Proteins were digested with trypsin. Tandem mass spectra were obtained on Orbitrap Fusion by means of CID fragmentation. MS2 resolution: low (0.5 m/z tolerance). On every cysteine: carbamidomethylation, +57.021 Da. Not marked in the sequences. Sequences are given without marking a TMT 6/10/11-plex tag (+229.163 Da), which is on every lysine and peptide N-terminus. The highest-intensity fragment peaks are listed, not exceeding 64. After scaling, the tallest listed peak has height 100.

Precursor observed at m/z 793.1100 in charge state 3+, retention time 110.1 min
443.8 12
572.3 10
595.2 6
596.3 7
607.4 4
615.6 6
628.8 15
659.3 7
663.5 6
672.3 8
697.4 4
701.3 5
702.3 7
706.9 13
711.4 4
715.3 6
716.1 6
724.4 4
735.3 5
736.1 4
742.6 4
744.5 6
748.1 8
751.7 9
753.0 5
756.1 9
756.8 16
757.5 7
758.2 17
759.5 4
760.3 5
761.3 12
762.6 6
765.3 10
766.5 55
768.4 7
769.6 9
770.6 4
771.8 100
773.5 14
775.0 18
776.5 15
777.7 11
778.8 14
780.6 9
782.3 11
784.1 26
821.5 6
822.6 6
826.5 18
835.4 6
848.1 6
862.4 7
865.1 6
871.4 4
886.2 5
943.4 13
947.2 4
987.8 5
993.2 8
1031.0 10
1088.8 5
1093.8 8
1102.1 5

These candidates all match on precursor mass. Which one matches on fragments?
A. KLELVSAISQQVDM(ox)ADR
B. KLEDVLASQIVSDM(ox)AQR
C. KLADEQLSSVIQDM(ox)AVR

C
Tally of matched b and y ions: 2 for A, 5 for B and 15 for C.

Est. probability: 0.99
Peak identities: 443.8 -> b4++ | 572.3 -> b6++ | 607.4 -> y5 | 628.8 -> b7++ | 706.9 -> b9-H2O++ | 716.1 -> b9++ | 735.3 -> y6 | 765.3 -> b10++ | 771.8 -> b3 | 943.4 -> b13++ | 1102.1 -> b16++